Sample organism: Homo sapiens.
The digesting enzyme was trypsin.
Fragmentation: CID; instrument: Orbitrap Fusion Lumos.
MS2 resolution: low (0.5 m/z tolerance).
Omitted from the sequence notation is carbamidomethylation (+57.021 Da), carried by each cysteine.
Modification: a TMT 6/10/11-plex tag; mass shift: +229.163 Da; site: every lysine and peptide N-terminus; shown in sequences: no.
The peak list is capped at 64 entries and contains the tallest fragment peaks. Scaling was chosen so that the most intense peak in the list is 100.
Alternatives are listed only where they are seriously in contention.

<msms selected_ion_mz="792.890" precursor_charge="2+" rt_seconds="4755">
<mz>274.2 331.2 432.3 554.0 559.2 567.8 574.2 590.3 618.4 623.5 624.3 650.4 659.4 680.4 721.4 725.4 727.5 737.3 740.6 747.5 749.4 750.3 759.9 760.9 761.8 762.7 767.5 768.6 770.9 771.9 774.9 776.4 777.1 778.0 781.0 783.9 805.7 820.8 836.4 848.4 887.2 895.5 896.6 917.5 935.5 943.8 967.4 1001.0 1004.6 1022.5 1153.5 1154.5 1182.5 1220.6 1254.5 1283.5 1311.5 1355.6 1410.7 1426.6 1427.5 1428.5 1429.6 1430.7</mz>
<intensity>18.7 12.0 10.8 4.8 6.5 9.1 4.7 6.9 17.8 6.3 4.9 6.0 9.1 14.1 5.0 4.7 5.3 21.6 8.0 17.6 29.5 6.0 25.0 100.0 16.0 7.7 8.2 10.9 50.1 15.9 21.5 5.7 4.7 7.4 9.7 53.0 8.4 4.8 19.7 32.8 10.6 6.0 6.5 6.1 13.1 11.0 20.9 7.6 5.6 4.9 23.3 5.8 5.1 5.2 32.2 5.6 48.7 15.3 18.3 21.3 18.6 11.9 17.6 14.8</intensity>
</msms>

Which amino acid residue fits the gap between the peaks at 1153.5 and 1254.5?
Gap: 101.0 | Match: threonine (T) | Residue mass: 101.0

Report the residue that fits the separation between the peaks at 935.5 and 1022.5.
The observed gap, 87.0, agrees with the residue mass of serine (S), 87.0.

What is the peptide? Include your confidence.
- TTWMVSSCEVR (confident)

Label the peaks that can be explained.
274.2 (y2); 331.2 (b1); 432.3 (b2); 590.3 (a3); 618.4 (b3); 650.4 (y5); 721.4 (a4); 737.3 (y6); 749.4 (b4); 750.3 (b4 isotope); 783.9 (prec-H2O++); 836.4 (y7); 848.4 (b5); 917.5 (b6-H2O); 935.5 (b6); 967.4 (y8); 1004.6 (b7-H2O); 1022.5 (b7); 1153.5 (y9); 1182.5 (b8); 1254.5 (y10); 1283.5 (a9); 1311.5 (b9); 1410.7 (b10)